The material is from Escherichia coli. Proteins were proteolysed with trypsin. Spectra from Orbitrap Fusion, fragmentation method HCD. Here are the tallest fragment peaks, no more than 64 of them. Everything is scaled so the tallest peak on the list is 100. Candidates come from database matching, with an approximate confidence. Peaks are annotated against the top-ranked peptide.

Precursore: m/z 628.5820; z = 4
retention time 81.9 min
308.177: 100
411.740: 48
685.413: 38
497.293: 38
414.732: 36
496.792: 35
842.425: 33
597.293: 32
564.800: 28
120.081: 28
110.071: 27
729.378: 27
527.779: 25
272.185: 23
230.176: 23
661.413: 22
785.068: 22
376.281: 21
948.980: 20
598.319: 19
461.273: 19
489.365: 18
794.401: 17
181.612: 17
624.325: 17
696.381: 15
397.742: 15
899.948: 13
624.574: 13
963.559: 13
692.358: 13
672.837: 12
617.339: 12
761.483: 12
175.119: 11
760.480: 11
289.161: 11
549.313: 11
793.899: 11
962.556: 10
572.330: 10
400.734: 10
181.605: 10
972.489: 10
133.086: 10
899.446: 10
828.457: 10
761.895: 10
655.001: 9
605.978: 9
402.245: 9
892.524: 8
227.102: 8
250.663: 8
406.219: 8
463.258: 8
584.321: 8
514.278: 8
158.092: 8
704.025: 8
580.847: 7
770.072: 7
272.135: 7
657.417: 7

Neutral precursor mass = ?
The expression (m/z − 1.00728) × 4 evaluates to 2510.299 Da.

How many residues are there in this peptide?
Length: 19 residues.

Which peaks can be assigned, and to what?
y_1 = 175.12; y_3 = 289.16; y_4 = 402.25; y_5 = 549.31; y_6 = 696.38; y_8 = 972.49; y_9^2 = 564.80; y_11^2 = 672.84; y_12^2 = 729.38; y_13^2 = 793.90; y_14^2 = 842.43; y_15^2 = 899.45; y_16^2 = 948.98; b_2^2 = 250.66; b_3^2 = 308.18; b_5 = 828.46; b_5^2 = 414.73; b_6^2 = 463.26; b_7^2 = 527.78; b_8^2 = 584.32; b_10^2 = 692.36; b_13^3 = 605.98; b_14^3 = 655.00; b_15^3 = 704.03; y_1-NH3 = 158.09; y_3-NH3 = 272.14; b_3-NH3 = 598.32; b_5-NH3^2 = 406.22; b_11-NH3^2 = 761.90; b_13-NH3^2 = 899.95; prec-NH3^4 = 624.33; internal-PE = 227.10; imm. F = 120.08; prec-NH3^4 isotope = 624.57; y_13^2 isotope = 794.40

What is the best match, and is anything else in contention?
* (+229.16)-RNDVNPEITDRFEFFIGGR 99%

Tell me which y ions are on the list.
y1, y3, y4, y5, y6, y8, y9, y11, y12, y13, y14, y15 and y16.

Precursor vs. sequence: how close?
The expected m/z is 628.5790, making the error +4.8 ppm.

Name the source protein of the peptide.
Lysine--tRNA ligase (lysS, Q8XD57), residues 403 to 421 (shared; other genes: 1).